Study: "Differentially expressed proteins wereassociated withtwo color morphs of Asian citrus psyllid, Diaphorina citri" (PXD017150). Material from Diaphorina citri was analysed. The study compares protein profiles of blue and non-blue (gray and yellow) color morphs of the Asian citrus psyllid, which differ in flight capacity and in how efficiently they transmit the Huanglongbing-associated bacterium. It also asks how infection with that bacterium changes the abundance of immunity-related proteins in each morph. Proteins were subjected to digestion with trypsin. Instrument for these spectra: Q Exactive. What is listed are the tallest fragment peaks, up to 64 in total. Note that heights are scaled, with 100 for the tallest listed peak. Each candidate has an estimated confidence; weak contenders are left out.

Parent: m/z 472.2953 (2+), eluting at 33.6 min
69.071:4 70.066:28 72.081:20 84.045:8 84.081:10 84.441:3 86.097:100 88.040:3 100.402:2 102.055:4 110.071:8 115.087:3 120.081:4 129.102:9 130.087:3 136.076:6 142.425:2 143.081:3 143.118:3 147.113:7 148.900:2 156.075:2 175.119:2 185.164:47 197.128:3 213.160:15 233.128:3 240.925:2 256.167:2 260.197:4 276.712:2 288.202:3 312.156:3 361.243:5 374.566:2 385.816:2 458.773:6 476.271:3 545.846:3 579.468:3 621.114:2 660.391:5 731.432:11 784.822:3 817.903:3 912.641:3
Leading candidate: IVAALDTIK - 99%
Mods: none | Molecular formula: C43H78N10O13 | Theoretical neutral mass: 942.5750 Da | Precursor mass error: +1.1 ppm | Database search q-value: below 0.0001 | Protein match: Phosphoglycerate kinase (LOC103510946, A0A1S3D5F9) | Residues: 39-47 | Taxon: Diaphorina citri | Stretches of unproven order: I1-V2, A4-L5
Annotation: 72.081 (immonium V), 84.081 (immonium K-NH3), 86.097 (immonium L/I), 88.040 (immonium D), 115.087 (internal AA-CO), 129.102 (y1-H2O), 130.087 (y1-NH3), 143.081 (internal AA), 147.113 (y1), 185.164 (a2), 213.160 (b2), 256.167 (internal AAL), 260.197 (y2), 361.243 (y3), 476.271 (y4), 660.391 (y6), 731.432 (y7)